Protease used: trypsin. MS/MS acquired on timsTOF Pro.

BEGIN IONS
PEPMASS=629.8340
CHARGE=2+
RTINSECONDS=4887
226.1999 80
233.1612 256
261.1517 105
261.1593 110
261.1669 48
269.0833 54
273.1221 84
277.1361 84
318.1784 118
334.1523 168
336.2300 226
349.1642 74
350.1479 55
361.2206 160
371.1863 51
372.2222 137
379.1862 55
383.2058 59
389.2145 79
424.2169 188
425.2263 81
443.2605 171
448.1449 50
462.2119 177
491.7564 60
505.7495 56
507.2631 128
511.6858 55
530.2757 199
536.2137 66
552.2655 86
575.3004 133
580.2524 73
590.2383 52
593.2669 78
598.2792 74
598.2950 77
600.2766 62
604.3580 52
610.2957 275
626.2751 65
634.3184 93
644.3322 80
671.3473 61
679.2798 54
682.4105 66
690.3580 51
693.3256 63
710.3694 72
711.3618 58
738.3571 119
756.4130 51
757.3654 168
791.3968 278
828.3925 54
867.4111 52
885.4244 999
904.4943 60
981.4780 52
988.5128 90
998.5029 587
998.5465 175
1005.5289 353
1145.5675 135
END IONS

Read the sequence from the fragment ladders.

In neutral form, the 2+ precursor at m/z 629.8340 has a mass of 1257.653 Da.

The y series goes from the C-terminus, and its starting value is water plus a proton (19.018):
y? 424.2169: +405.1991 = a gap, not read here
y? 610.2957: +186.0788 = W
y? 757.3654: +147.0697 = F
y? 828.3925: +71.0271 = A
y? 885.4244: +57.0319 = G
y? 1145.5675: +260.1431 = a gap, perhaps F + L/I
Beyond the last y ion, up to the whole peptide (MH+): 113.09 = L/I

Series: b; read from: N-terminus; start: a proton (1.007):
b2 261.1593: +260.1520 = a gap, perhaps F + L/I
b? 998.5029: +737.3436 = a gap, not read here
Difference between MH+ less water and the last b ion: 242.15 = a gap, perhaps K + N

b 261.1593 plus y 1145.5675 differs from the neutral mass plus two protons by 147.06 = F
b 261.1593 plus y 885.4244 differs from the neutral mass plus two protons by 113.08 = L/I
b 998.5029 plus y 424.2169 differs from the neutral mass plus two protons by 163.05 = Y

That gives LFLGAFWY<242.15>; these steps do not settle the rest. I and L are not distinguished.

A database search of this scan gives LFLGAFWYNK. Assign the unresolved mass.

The gap of 242.15 is NK, calculated 242.138.
The peptide's calculated mass is 1257.655 Da.

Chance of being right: 0.99
Annotated peaks: 233.16 = a2; 261.16 = b2; 318.18 = internal FLG; 379.19 = y5(2+); 389.21 = internal FLGA; 424.22 = y3; 462.21 = internal GAFW; 593.27 = y4-17; 610.30 = y4; 757.37 = y5; 828.39 = y6; 885.42 = y7; 981.48 = y8-17; 998.50 = b8; 1145.57 = y9